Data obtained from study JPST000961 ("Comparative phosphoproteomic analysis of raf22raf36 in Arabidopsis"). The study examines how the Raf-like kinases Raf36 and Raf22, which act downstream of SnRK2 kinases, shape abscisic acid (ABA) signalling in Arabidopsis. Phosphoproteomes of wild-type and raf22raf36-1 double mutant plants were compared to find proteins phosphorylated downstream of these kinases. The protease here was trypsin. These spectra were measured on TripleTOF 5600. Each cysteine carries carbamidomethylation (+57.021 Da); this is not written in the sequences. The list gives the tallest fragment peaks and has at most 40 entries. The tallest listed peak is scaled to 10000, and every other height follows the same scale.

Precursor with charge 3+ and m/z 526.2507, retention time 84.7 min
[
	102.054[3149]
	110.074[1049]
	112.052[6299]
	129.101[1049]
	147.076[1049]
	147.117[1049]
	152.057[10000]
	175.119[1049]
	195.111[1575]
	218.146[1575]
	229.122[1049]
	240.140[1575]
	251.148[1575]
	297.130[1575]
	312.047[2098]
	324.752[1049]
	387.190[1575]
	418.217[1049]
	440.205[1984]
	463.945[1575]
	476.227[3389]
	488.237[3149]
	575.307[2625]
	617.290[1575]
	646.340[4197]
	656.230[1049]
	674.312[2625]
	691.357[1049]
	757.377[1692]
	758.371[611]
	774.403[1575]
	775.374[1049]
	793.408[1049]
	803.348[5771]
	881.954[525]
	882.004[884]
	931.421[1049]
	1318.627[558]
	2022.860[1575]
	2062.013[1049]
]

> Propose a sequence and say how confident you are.
KEETEGEQAVEEAK, probability 99%

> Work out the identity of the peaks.
Imm-E: 102.054
y1-H2O: 129.101
y1: 147.117
y2: 218.146
internal VE: 229.122
b2-H2O: 240.140
b3: 387.190
y4: 476.227
b4: 488.237
y5: 575.307
b5: 617.290
y6: 646.340
b6: 674.312
y7-NH3: 757.377
y7-NH3 M+1: 758.371
y7: 774.403
b7: 803.348
b8: 931.421

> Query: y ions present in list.
y1, y2, y4, y5, y6 and y7.